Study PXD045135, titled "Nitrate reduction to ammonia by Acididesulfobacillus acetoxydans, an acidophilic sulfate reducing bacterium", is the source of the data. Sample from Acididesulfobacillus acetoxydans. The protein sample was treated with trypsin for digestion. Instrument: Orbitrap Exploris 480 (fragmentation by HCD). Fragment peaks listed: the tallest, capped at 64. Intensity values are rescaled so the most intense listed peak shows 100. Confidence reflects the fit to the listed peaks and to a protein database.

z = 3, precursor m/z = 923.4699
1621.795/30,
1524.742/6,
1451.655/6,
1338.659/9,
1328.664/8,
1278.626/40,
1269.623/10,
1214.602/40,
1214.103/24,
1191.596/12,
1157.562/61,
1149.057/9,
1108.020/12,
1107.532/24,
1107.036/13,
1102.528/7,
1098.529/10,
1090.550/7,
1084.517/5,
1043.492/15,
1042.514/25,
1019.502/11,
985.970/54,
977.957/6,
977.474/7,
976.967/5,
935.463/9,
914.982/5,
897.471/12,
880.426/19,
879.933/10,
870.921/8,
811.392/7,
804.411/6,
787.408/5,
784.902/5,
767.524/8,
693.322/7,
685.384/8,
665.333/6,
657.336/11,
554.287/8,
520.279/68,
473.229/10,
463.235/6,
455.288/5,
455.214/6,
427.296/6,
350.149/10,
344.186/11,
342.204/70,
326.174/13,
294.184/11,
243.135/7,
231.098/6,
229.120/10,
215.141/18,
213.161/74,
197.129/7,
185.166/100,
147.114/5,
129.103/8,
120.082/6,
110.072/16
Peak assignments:
110.072,imm. H
120.082,imm. F
129.103,y1-H2O
147.114,y1
185.166,a2
197.129,internal IT-H2O
213.161,b2
215.141,internal IT
229.120,internal VE
231.098,internal TE
243.135,internal EI
294.184,y2
326.174,internal LPD
342.204,b3
344.186,internal EIT
350.149,internal PDH
427.296,a4
455.214,internal ELPD
455.288,b4
463.235,internal LPDH
473.229,internal EITE
520.279,y4
657.336,y5
685.384,b6
804.411,y6
811.392,y13^2+
870.921,y14-H2O^2+
879.933,y14^2+
976.967,y16-H2O^2+
977.474,y16-H2O^2+ isotope
985.970,y16^2+
1019.502,y8
1042.514,y17^2+
1090.550,y9
1098.529,y18-NH3^2+
1107.036,y18^2+
1107.532,y18^2+ isotope
1149.057,y19-NH3^2+
1157.562,y19^2+
1191.596,y10
1214.103,y20^2+
1214.602,y20^2+ isotope
1269.623,y21-H2O^2+
1278.626,y21^2+
1338.659,y11
1524.742,y12
1621.795,y13
Proposed sequence: LVEITELPDHPWFTASQFHPEFK
Confidence: 99%
Calculated monoisotopic mass: 2767.3646 Da; Mass error: +8.4 ppm; Matched intensity: 87%; From protein: CTP synthase (pyrG, A0A8S0XAF1); Protein positions: 490-512; Organism: Acididesulfobacillus acetoxydans; Neutral mass: 2767.388 Da; Residues whose order the peaks leave open: L1-V2, P8-D9, S16-Q17, P20-E21